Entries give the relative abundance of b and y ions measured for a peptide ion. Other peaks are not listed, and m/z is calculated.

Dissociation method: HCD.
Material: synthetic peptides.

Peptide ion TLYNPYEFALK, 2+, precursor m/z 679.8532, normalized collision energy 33
147.113 11 y1
215.139 81 b2
260.197 10 y2
331.234 13 y3
378.202 12 b3
434.234 31 y7 2+
478.302 30 y4
491.256 2 y8 2+
492.245 3 b4
607.345 18 y5
770.408 12 y6
867.461 100 y7
981.504 30 y8
1144.567 33 y9

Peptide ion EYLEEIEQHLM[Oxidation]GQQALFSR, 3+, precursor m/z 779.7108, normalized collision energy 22
262.151 4 y2
293.113 36 b2
361.203 2 y6 2+
406.197 13 b3
409.219 8 y3
453.743 3 y8 2+
522.303 7 y4
527.261 4 y9 2+
535.240 9 b4
583.803 3 y10 2+
593.341 10 y5
652.332 15 y11 2+
664.282 7 b5
716.362 22 y12 2+
721.399 8 y6
777.367 5 b6
780.883 86 y13 2+
808.867 2 b13 2+
837.425 77 y14 2+
872.896 2 b14 2+
901.946 100 y15 2+
906.479 11 y8
908.415 3 b15 2+
964.957 2 b16 2+
966.468 99 y16 2+
1023.010 59 y17 2+
1053.515 4 y9
1104.541 1 y18 2+
1166.599 2 y10
1171.527 1 b9

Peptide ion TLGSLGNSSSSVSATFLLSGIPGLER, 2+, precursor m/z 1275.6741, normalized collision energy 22
571.320 100 y5
741.425 14 y7
828.457 36 y8
941.541 14 y9
1054.625 7 y10
1090.537 7 b12
1168.608 21 y24 2+
1201.694 7 y11
1302.742 7 y12
1460.811 21 y14
1722.891 7 b18
1980.028 29 b21

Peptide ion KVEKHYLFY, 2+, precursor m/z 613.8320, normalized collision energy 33
182.081 45 y1
228.171 6 b2
329.150 100 y2
357.213 11 b3
393.219 19 b6 2+
449.761 53 b7 2+
485.308 19 b4
523.295 73 b8 2+
549.785 4 y8 2+
622.367 11 b5
785.430 28 b6
898.515 52 b7
999.493 17 y7
1045.583 9 b8
1098.562 15 y8

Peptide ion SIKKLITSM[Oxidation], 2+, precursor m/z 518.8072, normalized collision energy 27
166.053 100 y1
201.123 28 b2
253.085 75 y2
329.218 3 b3
354.133 53 y3
392.768 2 b7 2+
418.749 71 y7 2+
436.284 7 b8 2+
457.313 13 b4
467.217 16 y4
475.291 12 y8 2+
570.397 30 b5
580.301 10 y5
683.481 53 b6
708.396 40 y6
784.529 35 b7
836.491 91 y7
871.561 26 b8